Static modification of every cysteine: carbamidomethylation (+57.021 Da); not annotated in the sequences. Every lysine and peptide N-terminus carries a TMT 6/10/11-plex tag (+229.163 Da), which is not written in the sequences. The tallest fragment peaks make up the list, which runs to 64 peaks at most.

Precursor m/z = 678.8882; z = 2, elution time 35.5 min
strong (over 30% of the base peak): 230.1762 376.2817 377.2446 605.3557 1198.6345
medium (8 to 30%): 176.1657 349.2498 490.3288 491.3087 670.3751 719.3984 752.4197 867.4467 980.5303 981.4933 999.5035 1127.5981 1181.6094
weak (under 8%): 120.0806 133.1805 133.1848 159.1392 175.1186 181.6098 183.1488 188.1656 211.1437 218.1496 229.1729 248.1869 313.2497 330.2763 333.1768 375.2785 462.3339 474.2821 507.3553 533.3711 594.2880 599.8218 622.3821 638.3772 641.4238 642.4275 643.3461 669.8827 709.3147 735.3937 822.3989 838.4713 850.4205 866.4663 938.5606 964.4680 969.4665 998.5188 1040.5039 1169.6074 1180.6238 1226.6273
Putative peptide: FIDNFDK
Posterior probability: 0.99
Mass error: +9.4 ppm | Cleavages seen: 6 of 6 | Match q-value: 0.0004 | Protein match: Phosphoenolpyruvate carboxykinase (ATP) (pckA, Q8X733) | Taxon: Escherichia coli | Neutral mass: 1355.762 Da | Residues the ladder does not order: none
Explained peaks:
120.0806,immonium F
349.2498,a1
376.2817,y1
377.2446,b1
462.3339,a2
474.2821,y2-NH3
490.3288,b2
491.3087,y2
605.3557,b3
638.3772,y3
669.8827,precursor-H2O++
670.3751,precursor-NH3++
719.3984,b4
735.3937,y4-NH3
752.4197,y4
838.4713,a5
850.4205,y5-NH3
866.4663,b5
867.4467,y5
964.4680,b6-NH3
980.5303,y6
981.4933,b6

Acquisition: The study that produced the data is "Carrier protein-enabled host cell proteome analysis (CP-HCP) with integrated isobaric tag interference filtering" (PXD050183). Organism of origin: Escherichia coli. Sample conditions: strain: DH5-alpha; material: cell lysate digest; medium: LB broth. For digestion, trypsin was used. Instrument: Orbitrap Fusion, HCD.